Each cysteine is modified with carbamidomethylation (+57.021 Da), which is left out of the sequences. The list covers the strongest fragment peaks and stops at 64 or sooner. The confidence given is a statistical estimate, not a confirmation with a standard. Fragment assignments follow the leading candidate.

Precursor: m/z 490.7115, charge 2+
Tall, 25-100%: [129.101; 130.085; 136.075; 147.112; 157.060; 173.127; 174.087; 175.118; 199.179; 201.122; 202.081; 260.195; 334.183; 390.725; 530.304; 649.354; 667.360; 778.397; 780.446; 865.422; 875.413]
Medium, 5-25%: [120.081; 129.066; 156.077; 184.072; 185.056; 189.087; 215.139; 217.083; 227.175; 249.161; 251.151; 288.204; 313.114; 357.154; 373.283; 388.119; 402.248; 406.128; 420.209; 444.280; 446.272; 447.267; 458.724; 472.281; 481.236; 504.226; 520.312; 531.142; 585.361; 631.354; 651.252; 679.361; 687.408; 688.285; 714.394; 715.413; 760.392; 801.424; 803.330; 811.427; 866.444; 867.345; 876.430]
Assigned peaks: 156.077 [y1 +H]; 357.154 [y3 +SN]; 504.226 [y4 +F]; 651.252 [y5 +M(ox)]; 867.345 [y7 +SE]; 201.122 [b2 +LS]; 803.330 [y7-CH4SO]; 173.127 [a2]; 120.081 [immonium F]
Best match: LSEM(ox)FSNH
Conf.: probable, 90%
Next best: n/a
Mods: oxidation on M4 | Monoisotopic mass: 979.4069 Da | Precursor mass error: +1.5 ppm | Explained intensity: 14% | Bond coverage: 6 of 7 | Protein match: Mitochondrial import inner membrane translocase subunit TIM23 (timm-23, Q9XVQ2) | Residues: 235-242 | Organism: Caenorhabditis elegans | Stretches of unproven order: S6-N7

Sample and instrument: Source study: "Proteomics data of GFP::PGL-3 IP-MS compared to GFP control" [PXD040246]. This sample is of Caenorhabditis elegans origin. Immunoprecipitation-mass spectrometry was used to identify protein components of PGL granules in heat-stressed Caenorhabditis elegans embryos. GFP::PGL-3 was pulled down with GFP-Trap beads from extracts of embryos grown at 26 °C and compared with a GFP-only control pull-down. Digestion: trypsin. MS instrument: Orbitrap Exploris 480 | fragmentation: HCD.